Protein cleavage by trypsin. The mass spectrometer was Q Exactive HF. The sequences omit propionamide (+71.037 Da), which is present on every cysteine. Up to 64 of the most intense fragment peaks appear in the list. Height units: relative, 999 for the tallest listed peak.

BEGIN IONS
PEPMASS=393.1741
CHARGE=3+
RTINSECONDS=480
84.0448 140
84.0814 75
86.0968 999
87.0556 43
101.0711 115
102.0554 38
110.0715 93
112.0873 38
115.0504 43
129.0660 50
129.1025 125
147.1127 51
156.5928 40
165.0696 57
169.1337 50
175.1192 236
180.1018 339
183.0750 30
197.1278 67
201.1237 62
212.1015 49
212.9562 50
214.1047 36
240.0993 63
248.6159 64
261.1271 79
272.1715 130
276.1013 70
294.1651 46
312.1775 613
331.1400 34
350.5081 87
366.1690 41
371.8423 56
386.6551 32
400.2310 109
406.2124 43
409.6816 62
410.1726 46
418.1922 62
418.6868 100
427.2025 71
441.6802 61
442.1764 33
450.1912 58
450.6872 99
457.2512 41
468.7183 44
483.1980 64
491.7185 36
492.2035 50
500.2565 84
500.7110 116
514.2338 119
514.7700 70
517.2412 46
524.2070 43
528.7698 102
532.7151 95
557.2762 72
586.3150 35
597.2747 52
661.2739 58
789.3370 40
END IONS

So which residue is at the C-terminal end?
The residue is arginine (R).

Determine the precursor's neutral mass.
1176.500 Da. Working: subtract the proton mass 1.00728 from the m/z, then multiply by 3.

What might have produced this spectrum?
IM(+15.99)QQM(+15.99)SDHR, probability 99%

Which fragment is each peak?
84.0448 [imm Q-NH3], 86.0968 [imm L/I], 101.0711 [imm Q], 110.0715 [imm H], 112.0873 [imm R-NH3], 156.5928 [y2++], 175.1192 [y1], 197.1278 [b2-CH4SO], 214.1047 [y3++], 248.6159 [y4-H2O++], 261.1271 [b2], 276.1013 [int M(+15.99)Q], 294.1651 [y2-H2O], 312.1775 [y2], 331.1400 [y5++], 371.8423 [precursor-CH4SO+++], 386.6551 [y6-NH3++], 410.1726 [y3-NH3], 427.2025 [y3], 450.1912 [y7-H2O++], 450.6872 [y7-NH3++], 514.2338 [y4], 517.2412 [b4], 524.2070 [y8-NH3++], 532.7151 [y8++], 597.2747 [y5-CH4SO], 661.2739 [y5], 789.3370 [y6]

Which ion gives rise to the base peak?
Ion: imm L/I. m/z: 86.0968. Corresponds to the immonium ion of leucine or isoleucine.

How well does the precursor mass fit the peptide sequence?
The computed m/z is 393.1745; the error is therefore -0.9 ppm.